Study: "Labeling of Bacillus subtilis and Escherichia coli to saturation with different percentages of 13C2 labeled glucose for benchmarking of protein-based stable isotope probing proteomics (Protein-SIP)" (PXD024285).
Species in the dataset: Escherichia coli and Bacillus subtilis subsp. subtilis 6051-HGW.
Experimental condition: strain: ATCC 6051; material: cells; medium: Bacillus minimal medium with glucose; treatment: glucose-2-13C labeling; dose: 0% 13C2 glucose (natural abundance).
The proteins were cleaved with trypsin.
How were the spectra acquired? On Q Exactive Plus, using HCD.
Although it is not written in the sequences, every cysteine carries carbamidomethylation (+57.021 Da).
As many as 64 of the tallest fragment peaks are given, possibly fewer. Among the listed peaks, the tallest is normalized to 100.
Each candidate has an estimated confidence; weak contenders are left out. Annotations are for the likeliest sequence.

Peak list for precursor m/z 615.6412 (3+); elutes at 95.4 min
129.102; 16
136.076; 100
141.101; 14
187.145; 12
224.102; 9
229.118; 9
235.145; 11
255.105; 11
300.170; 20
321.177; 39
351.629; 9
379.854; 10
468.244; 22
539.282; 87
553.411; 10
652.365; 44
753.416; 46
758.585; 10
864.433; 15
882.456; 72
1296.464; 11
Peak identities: 321.18 -> y3, 468.24 -> y4, 539.28 -> y5, 652.37 -> y6, 753.42 -> y7, 882.46 -> y8, 300.17 -> b2, 129.10 -> y1-H2O, 229.12 -> internal-VE, 136.08 -> immonium Y
Candidate sequences:
1. IWNGTEYVETIAFSSK	fairly confident, 90%
Formula: C85H125N19O27 | Calculated monoisotopic mass: 1843.8992 Da | Mass error: +1.4 ppm | Matched intensity: 79% | Source protein: Flagellar hook-associated protein 2 (fliD, P39738) | Protein positions: 171-186 | Protein's organism: Bacillus subtilis | Precursor neutral mass: 1843.902 Da